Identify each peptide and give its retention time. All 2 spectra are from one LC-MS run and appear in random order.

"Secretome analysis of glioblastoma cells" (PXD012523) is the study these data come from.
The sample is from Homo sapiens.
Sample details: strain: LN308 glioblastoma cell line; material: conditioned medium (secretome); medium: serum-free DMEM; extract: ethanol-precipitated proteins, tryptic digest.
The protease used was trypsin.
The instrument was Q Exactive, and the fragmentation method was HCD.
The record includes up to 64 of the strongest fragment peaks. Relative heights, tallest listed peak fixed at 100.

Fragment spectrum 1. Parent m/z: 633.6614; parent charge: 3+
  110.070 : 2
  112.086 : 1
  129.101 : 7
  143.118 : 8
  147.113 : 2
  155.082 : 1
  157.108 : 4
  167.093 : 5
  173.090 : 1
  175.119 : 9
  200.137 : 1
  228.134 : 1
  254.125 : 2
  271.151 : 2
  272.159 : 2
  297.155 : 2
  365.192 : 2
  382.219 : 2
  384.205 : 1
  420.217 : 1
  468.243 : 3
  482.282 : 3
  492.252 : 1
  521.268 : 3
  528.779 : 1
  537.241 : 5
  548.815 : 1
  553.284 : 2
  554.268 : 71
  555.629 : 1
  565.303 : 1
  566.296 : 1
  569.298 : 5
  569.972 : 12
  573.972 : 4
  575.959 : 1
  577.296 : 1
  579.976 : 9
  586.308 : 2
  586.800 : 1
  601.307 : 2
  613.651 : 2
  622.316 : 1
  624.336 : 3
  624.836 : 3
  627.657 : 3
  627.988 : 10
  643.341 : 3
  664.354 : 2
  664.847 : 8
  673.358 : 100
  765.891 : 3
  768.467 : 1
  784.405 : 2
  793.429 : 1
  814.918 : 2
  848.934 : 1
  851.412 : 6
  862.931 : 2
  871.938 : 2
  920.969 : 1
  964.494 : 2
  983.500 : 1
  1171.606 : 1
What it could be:
- RNPADPQRIPSNPSH(+57.02)R (prob. 90%)
Marked peaks:
Imm-H	110.070
Imm-R-NH3	112.086
y1-H2O	157.108
y1	175.119
b2-NH3	254.125
b2	271.151
int. PQR	382.219
b8²⁺	468.243
b5-NH3	537.241
y4	553.284
b5	554.268
y10²⁺	624.836
prec-H2O³⁺	627.657
prec-NH3³⁺	627.988
y11-H2O²⁺	664.354
b12-H2O²⁺	664.847
y11²⁺	673.358
b14²⁺	765.891
y14²⁺	814.918
y7	851.412
b15²⁺	862.931
y15²⁺	871.938
y8	964.494
RT (min): 10.6

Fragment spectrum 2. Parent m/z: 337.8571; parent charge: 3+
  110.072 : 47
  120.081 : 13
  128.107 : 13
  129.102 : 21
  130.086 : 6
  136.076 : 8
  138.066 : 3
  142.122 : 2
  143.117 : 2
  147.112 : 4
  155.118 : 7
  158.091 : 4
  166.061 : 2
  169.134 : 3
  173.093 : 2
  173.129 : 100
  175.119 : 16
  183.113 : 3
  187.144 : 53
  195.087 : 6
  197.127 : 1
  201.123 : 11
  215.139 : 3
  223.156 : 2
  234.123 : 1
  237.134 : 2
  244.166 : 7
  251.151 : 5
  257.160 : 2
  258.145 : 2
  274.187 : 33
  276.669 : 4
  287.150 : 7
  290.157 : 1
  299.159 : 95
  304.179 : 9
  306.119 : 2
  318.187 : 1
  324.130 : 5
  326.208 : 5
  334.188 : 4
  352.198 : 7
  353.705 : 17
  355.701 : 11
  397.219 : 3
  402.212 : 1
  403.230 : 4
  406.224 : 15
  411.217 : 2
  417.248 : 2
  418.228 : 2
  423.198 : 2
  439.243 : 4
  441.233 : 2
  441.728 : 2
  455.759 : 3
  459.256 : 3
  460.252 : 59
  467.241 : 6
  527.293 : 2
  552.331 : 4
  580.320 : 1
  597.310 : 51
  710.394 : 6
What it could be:
- TVTLHGEVR (prob. 99%)
Marked peaks:
Imm-H	110.072
y1-NH3	158.091
a2	173.129
y1	175.119
b2-H2O	183.113
int. TL-CO	187.144
int. HG	195.087
int. TL-H2O	197.127
b2	201.123
int. TL	215.139
int. LH-CO	223.156
int. LH	251.151
y2-NH3	257.160
y2	274.187
y5-H2O²⁺	290.157
y5²⁺	299.159
int. HGE-H2O	306.119
int. HGE	324.130
int. TLH-H2O	334.188
int. TLH	352.198
y6²⁺	355.701
y7-H2O²⁺	397.219
y3	403.230
y7²⁺	406.224
int. HGEV	423.198
y8²⁺	455.759
y4	460.252
y5	597.310
y6	710.394
RT (min): 14.3